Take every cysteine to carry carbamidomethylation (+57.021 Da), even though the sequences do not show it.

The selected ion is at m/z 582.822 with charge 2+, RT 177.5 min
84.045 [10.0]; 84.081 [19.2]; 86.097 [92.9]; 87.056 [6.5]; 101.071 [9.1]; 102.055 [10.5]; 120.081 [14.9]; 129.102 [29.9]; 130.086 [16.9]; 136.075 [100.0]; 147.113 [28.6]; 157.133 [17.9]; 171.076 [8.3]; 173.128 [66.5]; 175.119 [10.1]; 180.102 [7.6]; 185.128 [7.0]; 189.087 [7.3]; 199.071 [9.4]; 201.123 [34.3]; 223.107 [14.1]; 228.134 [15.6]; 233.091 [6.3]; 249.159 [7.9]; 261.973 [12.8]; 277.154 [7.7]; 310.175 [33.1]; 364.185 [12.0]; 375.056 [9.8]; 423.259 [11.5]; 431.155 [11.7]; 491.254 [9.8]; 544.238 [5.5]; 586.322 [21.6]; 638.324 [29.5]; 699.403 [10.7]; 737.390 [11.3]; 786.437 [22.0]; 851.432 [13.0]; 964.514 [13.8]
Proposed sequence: TVLNVFGTASR
Certainty: 99%
PTMs: none
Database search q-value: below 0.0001
Protein match: EF-hand domain-containing family member C2 (TRIADDRAFT_56103, B3RTZ8)
Protein positions: 303-313
Order not fixed by the main ion series: T1-V2, G7-S10
Ion assignments: immonium L/I = 86.097, immonium N = 87.056, immonium F = 120.081, a2 = 173.128, y1 = 175.119, b2 = 201.123, y5 = 491.254, y6 = 638.324, y7 = 737.390, y8 = 851.432, y9 = 964.514
Further peaks fit a co-eluting peptide: ESYSIYIYK [z=2] - y1 = 147.113, y2 = 310.175, y3 = 423.259, y4 = 586.322, y5 = 699.403, y6 = 786.437

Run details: Material from Trichoplax sp. H2 was analysed. Conditions of this sample: material: whole animals. Digested with trypsin. Instrument = Q Exactive; fragmentation = HCD.